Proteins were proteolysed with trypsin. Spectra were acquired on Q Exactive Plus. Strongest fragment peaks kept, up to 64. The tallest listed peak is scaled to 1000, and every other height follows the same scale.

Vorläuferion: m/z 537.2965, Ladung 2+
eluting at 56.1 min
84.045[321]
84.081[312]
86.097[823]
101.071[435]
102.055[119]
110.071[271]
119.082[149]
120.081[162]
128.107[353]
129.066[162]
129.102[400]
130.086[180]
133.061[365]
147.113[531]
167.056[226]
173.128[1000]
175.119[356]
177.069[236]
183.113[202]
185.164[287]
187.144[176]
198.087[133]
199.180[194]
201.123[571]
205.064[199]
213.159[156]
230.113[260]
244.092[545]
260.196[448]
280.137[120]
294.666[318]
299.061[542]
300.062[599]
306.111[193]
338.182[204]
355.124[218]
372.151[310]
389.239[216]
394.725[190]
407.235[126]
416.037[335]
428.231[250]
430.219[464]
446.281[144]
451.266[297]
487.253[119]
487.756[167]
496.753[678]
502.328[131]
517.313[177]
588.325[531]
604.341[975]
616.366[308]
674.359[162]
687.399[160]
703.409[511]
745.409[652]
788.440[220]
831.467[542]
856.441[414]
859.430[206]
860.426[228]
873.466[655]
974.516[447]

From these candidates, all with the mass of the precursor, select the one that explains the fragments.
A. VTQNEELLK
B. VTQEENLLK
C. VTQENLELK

C

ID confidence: firm, 99%
What each peak is: 84.045 = imm E-H2O, 84.081 = imm K-NH3, 86.097 = imm L/I, 101.071 = imm Q, 102.055 = imm E, 129.102 = y1-H2O, 130.086 = y1-NH3, 147.113 = y1, 173.128 = a2, 183.113 = b2-H2O, 201.123 = b2, 260.196 = y2, 372.151 = int. QEN, 389.239 = y3, 428.231 = y7-H2O 2+, 487.756 = y8 2+, 502.328 = y4, 616.366 = y5, 745.409 = y6, 856.441 = y7-NH3, 873.466 = y7, 974.516 = y8